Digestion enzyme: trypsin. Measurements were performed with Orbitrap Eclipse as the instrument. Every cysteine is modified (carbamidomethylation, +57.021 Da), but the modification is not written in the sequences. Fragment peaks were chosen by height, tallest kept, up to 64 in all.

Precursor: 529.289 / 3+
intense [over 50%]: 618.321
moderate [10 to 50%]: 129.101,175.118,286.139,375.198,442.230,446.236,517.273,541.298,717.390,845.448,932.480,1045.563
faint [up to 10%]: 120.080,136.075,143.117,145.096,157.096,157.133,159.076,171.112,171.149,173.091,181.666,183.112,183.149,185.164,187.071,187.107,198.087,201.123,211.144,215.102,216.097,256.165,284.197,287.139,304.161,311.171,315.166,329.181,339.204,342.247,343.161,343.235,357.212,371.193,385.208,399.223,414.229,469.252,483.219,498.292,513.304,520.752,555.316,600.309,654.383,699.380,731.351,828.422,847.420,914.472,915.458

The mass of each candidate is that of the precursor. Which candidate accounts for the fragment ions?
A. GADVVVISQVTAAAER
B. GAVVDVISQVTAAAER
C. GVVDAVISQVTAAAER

It's C: GVVDAVISQVTAAAER. Matching b and y ions: 14 for A, 13 for B and 16 for C.

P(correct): 0.99
What each peak is: 618.321 = y(6), 517.273 = y(5), 446.236 = y(4), 129.101 = a(2), 717.390 = y(7), 932.480 = y(9), 286.139 = int. VDA, 175.118 = y(1), 1045.563 = y(10), 442.230 = b(5), 375.198 = y(3), 541.298 = b(6), 845.448 = y(8), 157.096 = b(2), 343.161 = int. AAAE, 215.102 = int. VD, 385.208 = int. VVDA, 216.097 = int. SQ, 399.223 = int. DAVI, 187.071 = int. DA, 201.123 = int. IS, 914.472 = y(9)-H2O, 256.165 = b(3), 915.458 = y(9)-NH3, 304.161 = y(2), 159.076 = int. DA-CO, 145.096 = int. TA-CO, 173.091 = int. TA, 654.383 = b(7), 143.117 = int. AV-CO, 311.171 = int. ISQ-H2O, 828.422 = y(8)-NH3, 513.304 = a(6), 187.107 = int. VD-CO, 371.193 = b(4), 315.166 = int. SQV, 600.309 = y(6)-H2O, 699.380 = y(7)-H2O, 183.112 = int. IS-H2O, 171.112 = int. AV, 198.087 = int. SQ-H2O, 284.197 = int. AVI, 329.181 = int. ISQ